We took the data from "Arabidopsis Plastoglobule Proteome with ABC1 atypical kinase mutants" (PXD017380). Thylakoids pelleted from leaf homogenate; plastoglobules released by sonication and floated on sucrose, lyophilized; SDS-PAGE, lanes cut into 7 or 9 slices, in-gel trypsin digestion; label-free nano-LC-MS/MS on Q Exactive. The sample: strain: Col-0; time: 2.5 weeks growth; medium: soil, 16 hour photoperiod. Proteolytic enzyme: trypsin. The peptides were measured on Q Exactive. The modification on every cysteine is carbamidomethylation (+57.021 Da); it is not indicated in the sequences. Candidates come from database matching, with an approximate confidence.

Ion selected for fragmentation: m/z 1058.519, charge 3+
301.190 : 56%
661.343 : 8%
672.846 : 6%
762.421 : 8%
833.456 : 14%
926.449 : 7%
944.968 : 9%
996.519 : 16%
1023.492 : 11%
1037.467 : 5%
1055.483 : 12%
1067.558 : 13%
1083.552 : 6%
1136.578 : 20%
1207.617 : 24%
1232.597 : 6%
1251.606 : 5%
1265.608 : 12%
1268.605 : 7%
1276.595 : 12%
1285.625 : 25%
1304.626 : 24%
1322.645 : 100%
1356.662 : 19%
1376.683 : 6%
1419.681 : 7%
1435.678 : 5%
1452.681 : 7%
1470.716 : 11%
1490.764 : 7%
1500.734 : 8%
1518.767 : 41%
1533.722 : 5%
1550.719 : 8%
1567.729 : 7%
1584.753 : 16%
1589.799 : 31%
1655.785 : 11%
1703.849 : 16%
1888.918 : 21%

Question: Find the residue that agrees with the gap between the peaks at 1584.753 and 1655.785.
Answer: Gap: 71.032 | Match: alanine (A) | Residue mass: 71.037

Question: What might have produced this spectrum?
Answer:
1. GPIENLFDHIADPVANNAW(diox)AYATNFVPGK, highly likely

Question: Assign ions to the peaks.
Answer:
ion	m/z
y_3	301.190
y_7	762.421
y_8	833.456
y_17 2+	926.449
b_18 2+	944.968
y_9	996.519
b_9	1023.492
y_10	1067.558
b_10	1136.578
b_11	1207.617
y_11-NH3	1268.605
y_11	1285.625
b_12-H2O	1304.626
b_12	1322.645
y_12	1356.662
b_13	1419.681
y_13-H2O	1452.681
y_13	1470.716
a_14	1490.764
b_14	1518.767
y_14-NH3	1567.729
y_14	1584.753
b_15	1589.799
y_15	1655.785
b_16	1703.849
b_18	1888.918

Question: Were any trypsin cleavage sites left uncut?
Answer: Zero.

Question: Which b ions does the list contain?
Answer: b9, b10, b11, b12, b13, b14, b15, b16 and b18.

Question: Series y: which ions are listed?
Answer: y3, y7, y8, y9, y10, y11, y12, y13, y14, y15 and y17.

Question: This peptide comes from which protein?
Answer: Chlorophyll a-b binding protein 2.4, chloroplastic (LHCB2.4, Q9XF87), residues 238 to 266; the same sequence is also encoded elsewhere (other genes: 2).